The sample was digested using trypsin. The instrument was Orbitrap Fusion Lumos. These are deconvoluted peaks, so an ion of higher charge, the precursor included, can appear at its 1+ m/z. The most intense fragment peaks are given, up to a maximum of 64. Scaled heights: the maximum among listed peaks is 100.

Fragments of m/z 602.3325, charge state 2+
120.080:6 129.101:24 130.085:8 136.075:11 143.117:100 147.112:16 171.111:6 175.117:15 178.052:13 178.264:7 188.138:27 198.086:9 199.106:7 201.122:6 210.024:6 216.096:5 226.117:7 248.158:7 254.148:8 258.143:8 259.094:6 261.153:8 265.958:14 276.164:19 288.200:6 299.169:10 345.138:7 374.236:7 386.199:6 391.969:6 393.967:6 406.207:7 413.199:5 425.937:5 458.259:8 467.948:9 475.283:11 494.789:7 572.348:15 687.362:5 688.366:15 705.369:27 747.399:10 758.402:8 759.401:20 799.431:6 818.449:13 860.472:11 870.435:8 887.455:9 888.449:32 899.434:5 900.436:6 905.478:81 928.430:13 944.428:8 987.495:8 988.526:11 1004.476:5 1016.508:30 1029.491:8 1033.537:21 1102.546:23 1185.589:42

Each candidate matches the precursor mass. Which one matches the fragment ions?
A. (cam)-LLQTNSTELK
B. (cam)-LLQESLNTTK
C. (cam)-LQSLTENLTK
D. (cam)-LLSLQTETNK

(C)
The b and y ions that match come to 3 for A, 4 for B, 10 for C and 4 for D.

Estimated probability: 90%
Peak identities: 143.117 is a1; 905.478 is y8; 888.449 is y8-NH3; 1016.508 is y9-NH3; 705.369 is y6; 129.101 is y1-H2O; 1033.537 is y9; 147.112 is y1; 818.449 is y7; 475.283 is y4; 299.169 is b2; 458.259 is y4-NH3; 130.085 is y1-NH3; 248.158 is y2; 345.138 is int. TEN; 171.111 is b1; 386.199 is b3; 687.362 is y6-H2O